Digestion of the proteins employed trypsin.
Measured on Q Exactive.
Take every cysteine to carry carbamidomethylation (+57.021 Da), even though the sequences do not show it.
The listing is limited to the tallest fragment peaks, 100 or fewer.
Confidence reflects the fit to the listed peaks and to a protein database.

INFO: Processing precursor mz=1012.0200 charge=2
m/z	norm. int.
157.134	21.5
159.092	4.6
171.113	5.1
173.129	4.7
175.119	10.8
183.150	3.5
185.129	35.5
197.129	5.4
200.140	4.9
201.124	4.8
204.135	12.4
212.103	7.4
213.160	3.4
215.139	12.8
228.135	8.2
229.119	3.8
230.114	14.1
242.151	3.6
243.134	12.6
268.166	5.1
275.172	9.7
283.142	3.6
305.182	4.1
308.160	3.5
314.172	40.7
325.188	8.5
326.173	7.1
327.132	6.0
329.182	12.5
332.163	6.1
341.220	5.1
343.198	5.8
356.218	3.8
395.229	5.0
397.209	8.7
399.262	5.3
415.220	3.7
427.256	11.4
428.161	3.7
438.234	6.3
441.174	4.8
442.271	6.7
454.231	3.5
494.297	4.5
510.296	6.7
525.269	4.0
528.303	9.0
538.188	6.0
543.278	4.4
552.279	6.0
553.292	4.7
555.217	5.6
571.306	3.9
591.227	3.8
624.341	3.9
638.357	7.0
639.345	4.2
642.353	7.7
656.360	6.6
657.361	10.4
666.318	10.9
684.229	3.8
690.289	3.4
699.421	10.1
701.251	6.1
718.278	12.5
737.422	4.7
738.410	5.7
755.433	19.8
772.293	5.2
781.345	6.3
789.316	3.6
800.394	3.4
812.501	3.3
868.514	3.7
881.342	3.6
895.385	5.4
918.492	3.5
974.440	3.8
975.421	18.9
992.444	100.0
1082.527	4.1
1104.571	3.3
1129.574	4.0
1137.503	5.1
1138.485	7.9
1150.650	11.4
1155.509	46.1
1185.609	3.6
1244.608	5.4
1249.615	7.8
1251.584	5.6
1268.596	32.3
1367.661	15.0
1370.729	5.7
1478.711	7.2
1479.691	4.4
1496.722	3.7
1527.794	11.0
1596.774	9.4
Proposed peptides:
1. ALEITQVLYPNDNNYAGK - firm
Modified residues: none
Formula: C90H139N23O30
Precursor mass error: +9.7 ppm
Share of listed intensity explained: 68%
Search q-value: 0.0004
Neutral mass: 2022.025 Da
Labelled peaks: {"157.134": "a2", "185.129": "b2", "197.129": "IT-H2O internal", "200.140": "QV-CO internal", "204.135": "y2", "212.103": "PN internal", "213.160": "VL internal", "215.139": "IT internal", "228.135": "QV internal", "230.114": "TQ internal", "243.134": "LE internal", "275.172": "y3", "314.172": "b3", "325.188": "ITQ-H2O internal", "327.132": "PND internal", "329.182": "TQV internal", "341.220": "QVL internal", "343.198": "ITQ internal", "356.218": "LEI internal", "399.262": "a4", "427.256": "b4", "438.234": "y4", "441.174": "PNDN internal", "510.296": "b5-H2O", "528.303": "b5", "552.279": "y5", "555.217": "PNDNN internal", "638.357": "b6-H2O", "656.360": "b6", "666.318": "y6", "718.278": "PNDNNY internal", "737.422": "b7-H2O", "738.410": "b7-NH3", "755.433": "b7", "781.345": "y7", "868.514": "b8", "895.385": "y8", "974.440": "y9-H2O", "975.421": "y9-NH3", "992.444": "y9", "1137.503": "y10-H2O", "1138.485": "y10-NH3", "1155.509": "y10", "1268.596": "y11", "1367.661": "y12", "1596.774": "y14"}